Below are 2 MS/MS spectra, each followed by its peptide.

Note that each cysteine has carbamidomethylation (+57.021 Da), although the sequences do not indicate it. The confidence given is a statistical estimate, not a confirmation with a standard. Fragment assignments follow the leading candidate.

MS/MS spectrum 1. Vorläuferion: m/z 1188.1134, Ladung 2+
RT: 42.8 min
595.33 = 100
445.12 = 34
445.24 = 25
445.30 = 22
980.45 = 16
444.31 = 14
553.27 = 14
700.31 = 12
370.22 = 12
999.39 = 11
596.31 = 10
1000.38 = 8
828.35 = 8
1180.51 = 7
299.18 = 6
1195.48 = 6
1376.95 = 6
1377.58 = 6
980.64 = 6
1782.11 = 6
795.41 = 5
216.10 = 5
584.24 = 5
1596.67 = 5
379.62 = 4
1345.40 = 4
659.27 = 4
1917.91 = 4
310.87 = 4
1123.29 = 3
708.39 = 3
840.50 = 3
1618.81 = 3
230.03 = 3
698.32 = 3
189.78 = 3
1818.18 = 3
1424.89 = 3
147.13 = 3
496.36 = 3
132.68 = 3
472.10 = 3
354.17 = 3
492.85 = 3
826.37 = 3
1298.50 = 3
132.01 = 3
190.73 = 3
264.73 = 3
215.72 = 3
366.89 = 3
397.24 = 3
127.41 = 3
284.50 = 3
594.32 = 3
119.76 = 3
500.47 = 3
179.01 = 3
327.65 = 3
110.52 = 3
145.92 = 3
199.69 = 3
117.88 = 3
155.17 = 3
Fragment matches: [(155.17, "y1 +K(+8)"), (370.22, "y4 +AGS"), (595.33, "y6 +PQ"), (708.39, "y7 +I"), (795.41, "y8 +S"), (980.45, "y10 +AN"), (1180.51, "y12 +TV"), (216.10, "b2 +SQ"), (553.27, "b5 +TVH"), (700.31, "b6 +F"), (828.35, "b7 +Q"), (999.39, "b9 +GN"), (1195.48, "b11 +PV"), (698.32, "b13 2+ +TV"), (1377.58, "b13-H2O"), (596.31, "y6 isotope"), (1000.38, "b9 isotope")]
Shortlist:
- SQTVHFQGNPVTVANSIPQAGSK(+8) (confidence 99%)
Precursor error: +0.1 ppm
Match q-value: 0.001
Protein: Thiol peroxidase (tpx, P0A864)

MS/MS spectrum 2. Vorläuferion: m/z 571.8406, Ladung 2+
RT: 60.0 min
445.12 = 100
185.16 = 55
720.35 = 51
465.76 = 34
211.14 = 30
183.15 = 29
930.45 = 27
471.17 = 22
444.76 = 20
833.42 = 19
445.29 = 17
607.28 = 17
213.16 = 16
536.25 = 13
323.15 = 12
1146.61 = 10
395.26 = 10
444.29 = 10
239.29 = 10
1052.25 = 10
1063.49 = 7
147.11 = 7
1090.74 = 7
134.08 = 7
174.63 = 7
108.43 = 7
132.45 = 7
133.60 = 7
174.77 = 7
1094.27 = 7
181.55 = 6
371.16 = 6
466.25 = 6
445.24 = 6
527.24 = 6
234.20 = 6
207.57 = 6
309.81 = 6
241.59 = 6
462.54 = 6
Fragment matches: [(536.25, "y4"), (607.28, "y5 +A"), (720.35, "y6 +I"), (833.42, "y7 +L"), (930.45, "y8 +P"), (465.76, "y8 2+"), (213.16, "b2 +IV"), (185.16, "a2"), (395.26, "a4")]
Shortlist:
- IVPLIAYMSK(+8) (confidence 99%)
Precursor error: +0.5 ppm
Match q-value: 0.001
Protein: Oxaloacetate tautomerase YcgM (ycgM, P76004)

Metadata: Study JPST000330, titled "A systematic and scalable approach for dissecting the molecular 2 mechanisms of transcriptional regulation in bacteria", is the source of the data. Material from Escherichia coli was analysed. The study combines massively parallel reporter assays, DNA affinity chromatography with SILAC mass spectrometry, and information-theoretic modelling to dissect bacterial promoters in Escherichia coli. Promoter DNA regions, such as those of dgoR and purT, are used as baits to identify the transcription factors that bind them, with scrambled DNA as a control. The protein sample was treated with trypsin for digestion. Tandem mass spectra were obtained on LTQ Orbitrap Elite by means of HCD fragmentation. Fragments were measured at unit resolution, so match them within 0.5 m/z.